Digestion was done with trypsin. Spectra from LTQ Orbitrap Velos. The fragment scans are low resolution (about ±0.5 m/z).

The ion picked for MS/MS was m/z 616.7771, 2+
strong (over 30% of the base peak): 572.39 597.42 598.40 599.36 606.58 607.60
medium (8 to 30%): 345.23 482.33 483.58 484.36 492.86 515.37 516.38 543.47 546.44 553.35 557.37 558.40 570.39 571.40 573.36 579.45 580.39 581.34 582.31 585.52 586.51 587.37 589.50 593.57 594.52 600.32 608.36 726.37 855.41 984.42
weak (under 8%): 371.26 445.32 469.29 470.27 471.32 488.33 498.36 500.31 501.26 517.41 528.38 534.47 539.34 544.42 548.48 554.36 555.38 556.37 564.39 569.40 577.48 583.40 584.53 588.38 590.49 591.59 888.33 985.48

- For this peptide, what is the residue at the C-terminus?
  R (arginine).

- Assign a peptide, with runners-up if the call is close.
  - FTEEDEHGLR 0.98

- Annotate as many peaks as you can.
  parent-18^2	607.60
y9^2	543.47
y8^2	492.86
y8	984.42
y4	482.33
y6	726.37
y7	855.41
y3	345.23
y8 13C	985.48
b7	888.33

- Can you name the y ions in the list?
  y3, y4, y6, y7, y8 and y9.

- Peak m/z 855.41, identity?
  The peak at m/z 855.41 is the ion y7, which here means the last 7 residues (EDEHGLR), charge 1+.

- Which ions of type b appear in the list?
  b7.